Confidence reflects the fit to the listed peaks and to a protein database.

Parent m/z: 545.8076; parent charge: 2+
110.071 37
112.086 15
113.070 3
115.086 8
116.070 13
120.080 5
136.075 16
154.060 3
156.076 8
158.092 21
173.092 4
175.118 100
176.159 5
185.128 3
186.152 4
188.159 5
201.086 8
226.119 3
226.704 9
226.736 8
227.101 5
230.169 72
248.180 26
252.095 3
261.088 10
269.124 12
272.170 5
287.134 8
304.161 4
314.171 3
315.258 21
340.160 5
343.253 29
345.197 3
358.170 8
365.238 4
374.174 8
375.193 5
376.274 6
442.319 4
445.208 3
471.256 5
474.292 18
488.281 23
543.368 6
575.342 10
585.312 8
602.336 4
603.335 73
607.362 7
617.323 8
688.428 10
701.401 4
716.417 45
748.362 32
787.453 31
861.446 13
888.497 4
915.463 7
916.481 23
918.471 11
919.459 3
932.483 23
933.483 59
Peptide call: [TMT6plex]-IMELAER (high)
Modifications: a TMT 6/10/11-plex tag on the N-terminus
Precursor mass error: -4.5 ppm
Share of listed intensity explained: 61%
Bond coverage: 6 of 6
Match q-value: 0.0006
Precursor neutral mass: 1089.601 Da
Residues whose order the peaks leave open: none
Identified fragments:
175.118,y1
304.161,y2
375.193,y3
488.281,y4
617.323,y5
748.362,y6
343.253,b1
474.292,b2
603.335,b3
716.417,b4
787.453,b5
158.092,y1-NH3
287.134,y2-NH3
358.170,y3-NH3
471.256,y4-NH3
315.258,a1
575.342,a3
688.428,a4
173.092,internal AE-CO
185.128,internal LA
201.086,internal AE
261.088,internal ME
314.171,internal ELA
374.174,internal MEL
445.208,internal MELA
112.086,immonium R-NH3
230.169,cleaved tag

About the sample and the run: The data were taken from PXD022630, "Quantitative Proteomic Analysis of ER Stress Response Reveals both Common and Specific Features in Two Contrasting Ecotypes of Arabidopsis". Organism: Arabidopsis thaliana. The sample: material: whole seedlings. The digest was prepared with trypsin. Fragmentation by HCD; spectra measured on Q Exactive.